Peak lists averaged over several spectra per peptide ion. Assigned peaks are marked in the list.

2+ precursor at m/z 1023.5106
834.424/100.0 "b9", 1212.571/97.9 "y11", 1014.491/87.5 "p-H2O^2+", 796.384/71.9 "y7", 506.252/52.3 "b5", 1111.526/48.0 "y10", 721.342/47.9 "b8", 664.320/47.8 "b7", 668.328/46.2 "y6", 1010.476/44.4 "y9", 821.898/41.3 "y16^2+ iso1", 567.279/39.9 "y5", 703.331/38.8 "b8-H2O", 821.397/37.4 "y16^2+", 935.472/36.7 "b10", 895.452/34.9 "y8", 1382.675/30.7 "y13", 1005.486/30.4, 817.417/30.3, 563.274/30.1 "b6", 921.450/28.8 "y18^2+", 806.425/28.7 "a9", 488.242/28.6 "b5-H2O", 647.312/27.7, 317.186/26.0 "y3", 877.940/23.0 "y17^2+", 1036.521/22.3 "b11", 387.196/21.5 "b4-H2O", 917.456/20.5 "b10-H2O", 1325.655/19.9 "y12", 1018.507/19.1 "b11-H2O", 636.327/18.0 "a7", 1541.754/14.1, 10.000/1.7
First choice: GFSLTGTGITTDVQTSYAAR
Posterior probability: 0.99
Modified residues: none; Elemental formula: C88H140N24O32; Calculated mass: 2045.0065 Da; Intensity explained: 92%; Cleavages seen: 15 of 19; Order not fixed by the main ion series: G1-F2, S16-Y17, A18-R20

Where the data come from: The biological material was derived from Zea mays. For these spectra the fragmentation method was CID.